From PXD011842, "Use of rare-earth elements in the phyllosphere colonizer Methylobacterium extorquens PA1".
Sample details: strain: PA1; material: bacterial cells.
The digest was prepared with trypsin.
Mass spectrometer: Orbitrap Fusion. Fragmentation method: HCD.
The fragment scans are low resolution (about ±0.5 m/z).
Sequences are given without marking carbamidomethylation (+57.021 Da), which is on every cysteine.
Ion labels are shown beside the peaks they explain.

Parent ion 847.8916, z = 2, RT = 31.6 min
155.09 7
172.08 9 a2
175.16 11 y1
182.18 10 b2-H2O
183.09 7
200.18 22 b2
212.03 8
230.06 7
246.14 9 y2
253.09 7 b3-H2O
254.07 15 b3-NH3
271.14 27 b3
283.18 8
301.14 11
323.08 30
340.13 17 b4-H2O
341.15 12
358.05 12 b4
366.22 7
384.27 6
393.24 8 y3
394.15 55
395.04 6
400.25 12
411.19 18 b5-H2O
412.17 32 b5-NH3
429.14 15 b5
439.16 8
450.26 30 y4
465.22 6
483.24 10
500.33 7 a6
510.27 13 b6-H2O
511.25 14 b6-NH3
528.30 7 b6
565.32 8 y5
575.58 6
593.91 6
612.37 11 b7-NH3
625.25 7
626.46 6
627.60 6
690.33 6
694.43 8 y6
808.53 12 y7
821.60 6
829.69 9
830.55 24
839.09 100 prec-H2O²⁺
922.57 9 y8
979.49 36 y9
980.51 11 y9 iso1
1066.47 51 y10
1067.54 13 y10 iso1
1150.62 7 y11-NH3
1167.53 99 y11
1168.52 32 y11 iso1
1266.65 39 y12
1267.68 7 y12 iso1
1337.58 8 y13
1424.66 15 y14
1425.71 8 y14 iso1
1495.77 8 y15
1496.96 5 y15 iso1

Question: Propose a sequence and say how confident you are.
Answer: QAASAVTSGNNEDGFAR
Match confidence: almost certain

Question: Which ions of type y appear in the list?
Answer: y1, y2, y3, y4, y5, y6, y7, y8, y9, y10, y11, y12, y13, y14 and y15.

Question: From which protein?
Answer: Cof-type HAD-IIB family hydrolase (KEC54_19025, A0AAX3WCF3), residues 241 to 257; number of other genes with the same peptide: 1.

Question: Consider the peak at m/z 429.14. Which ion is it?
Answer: The ion b5 gives the peak at m/z 429.14; it corresponds to the first 5 residues (QAASA), charge 1+.

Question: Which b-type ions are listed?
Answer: b2, b3, b4, b5 and b6.